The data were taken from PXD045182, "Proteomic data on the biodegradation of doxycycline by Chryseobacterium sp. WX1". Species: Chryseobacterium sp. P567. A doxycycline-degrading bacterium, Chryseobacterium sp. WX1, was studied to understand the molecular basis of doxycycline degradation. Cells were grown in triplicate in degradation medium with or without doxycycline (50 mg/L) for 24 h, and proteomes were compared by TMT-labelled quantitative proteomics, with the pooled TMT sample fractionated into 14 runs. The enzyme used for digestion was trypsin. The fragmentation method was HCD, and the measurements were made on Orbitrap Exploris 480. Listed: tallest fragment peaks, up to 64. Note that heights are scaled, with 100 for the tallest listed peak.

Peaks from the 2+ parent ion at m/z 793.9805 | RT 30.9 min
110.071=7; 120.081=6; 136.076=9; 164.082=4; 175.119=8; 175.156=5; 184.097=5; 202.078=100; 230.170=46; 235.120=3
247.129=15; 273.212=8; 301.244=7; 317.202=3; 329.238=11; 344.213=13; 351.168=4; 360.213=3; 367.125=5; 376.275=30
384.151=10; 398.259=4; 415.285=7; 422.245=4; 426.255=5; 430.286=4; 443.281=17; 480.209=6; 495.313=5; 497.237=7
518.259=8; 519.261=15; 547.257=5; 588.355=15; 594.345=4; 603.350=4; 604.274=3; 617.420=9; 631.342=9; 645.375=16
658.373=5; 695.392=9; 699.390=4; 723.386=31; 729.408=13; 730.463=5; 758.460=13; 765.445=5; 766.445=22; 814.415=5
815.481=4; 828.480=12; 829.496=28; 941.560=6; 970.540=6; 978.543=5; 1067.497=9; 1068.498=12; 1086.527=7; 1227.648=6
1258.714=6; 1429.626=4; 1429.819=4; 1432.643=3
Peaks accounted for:
376.28	y1
617.42	y3
829.50	y5
1258.71	y9
329.24	b1
430.29	b2
645.38	b4
758.46	b5
970.54	b7
301.24	a1
730.46	a5
230.17	cleaved tag
Sequence: [TMT6plex]-VTTNIPDQLK[TMT6plex]
Match probability: 99%
Alternative assignments: -
PTMs: a TMT 6/10/11-plex tag on the N-terminus and a TMT 6/10/11-plex tag on K10
Elemental formula: C65[13C]8H125N15[15N]2O21
Theoretical neutral mass: 1585.9445 Da
Share of listed intensity explained: 27%
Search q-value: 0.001
Neutral mass: 1585.946 Da